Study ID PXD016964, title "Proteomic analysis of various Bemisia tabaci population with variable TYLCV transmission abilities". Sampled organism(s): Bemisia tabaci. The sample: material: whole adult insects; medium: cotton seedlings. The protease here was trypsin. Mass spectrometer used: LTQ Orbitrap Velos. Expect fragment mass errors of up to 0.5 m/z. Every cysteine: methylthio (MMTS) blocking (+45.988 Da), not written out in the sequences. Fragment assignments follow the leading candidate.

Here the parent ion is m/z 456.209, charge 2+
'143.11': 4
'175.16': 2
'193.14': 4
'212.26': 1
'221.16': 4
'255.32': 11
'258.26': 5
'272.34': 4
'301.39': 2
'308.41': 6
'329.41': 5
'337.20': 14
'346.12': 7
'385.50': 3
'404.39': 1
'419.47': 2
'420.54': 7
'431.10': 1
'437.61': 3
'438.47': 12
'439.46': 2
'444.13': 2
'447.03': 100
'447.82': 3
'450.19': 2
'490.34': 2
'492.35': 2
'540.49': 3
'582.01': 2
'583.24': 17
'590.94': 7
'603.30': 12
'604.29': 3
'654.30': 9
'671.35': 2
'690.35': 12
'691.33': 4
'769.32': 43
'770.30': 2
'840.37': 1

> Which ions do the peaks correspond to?
y5 = 583.24, y6 +A = 654.30, y7 +D = 769.32, b2 +AA = 143.11, b3 +D = 258.26, b5 +AY = 492.35, prec-H2O 2+ = 447.03, y7 13C = 770.30

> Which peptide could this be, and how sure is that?
AADAYDSAK (99%)

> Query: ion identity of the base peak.
m/z 447.03 is due to prec-H2O 2+, that is, the whole peptide after loss of water.